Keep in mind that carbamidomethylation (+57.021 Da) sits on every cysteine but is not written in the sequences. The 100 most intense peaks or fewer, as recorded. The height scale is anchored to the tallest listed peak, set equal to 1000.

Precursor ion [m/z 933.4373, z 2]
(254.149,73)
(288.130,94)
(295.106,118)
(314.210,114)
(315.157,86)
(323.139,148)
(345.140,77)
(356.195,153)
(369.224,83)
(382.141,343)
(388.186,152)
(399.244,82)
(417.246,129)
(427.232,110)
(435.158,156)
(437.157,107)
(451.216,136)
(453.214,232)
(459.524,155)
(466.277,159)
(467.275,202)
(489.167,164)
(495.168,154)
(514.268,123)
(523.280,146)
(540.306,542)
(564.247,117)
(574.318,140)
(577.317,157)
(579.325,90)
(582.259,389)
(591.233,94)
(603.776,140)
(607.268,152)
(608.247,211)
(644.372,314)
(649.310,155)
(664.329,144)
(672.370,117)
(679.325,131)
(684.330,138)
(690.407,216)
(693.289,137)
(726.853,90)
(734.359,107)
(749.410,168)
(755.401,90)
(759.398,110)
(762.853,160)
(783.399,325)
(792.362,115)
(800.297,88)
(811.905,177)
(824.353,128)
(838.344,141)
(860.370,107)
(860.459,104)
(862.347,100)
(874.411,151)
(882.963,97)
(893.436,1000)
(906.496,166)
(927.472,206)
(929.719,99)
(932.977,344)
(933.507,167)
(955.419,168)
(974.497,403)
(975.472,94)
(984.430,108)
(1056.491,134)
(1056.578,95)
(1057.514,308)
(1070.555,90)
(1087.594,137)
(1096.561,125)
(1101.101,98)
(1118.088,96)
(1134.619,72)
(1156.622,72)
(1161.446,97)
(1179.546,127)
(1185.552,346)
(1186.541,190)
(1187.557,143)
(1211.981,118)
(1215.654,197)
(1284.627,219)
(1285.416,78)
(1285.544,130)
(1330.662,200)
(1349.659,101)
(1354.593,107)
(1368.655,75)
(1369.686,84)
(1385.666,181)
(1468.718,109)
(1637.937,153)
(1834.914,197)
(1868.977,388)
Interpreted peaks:
ion	m/z
y6	649.31
y8 +PF	893.44
y9 +Y	1056.49
y10 +E	1185.55
y11 +V	1284.63
y12 +T	1385.67
b3 +SYM	382.14
b5 +VT	582.26
y12-NH3	1368.66
y12-H2O^2	684.33
y13-NH3^2	734.36
b5-H2O	564.25
b7-H2O	792.36
b8-H2O	955.42
Best hit: SYMVTVEYPFSEAQSK
Match confidence: very likely
Theoretical neutral mass: 1864.8553 Da
Intensity explained: 21%
Bonds covered: 7 of 15
Source protein: von Willebrand factor (VWF, P04275)
Residues: 1543-1558
Species: Homo sapiens
Observed mass: 1864.860 Da
Order taken from the database: S1-M3, P9-F10, S11-K16

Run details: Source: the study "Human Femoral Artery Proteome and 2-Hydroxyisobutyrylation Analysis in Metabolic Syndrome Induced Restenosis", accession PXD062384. Taxonomy: Homo sapiens. Digestion protease: trypsin. Measured on timsTOF Pro. Fragment m/z values are singly charged equivalents where a charge could be assigned, and as recorded otherwise.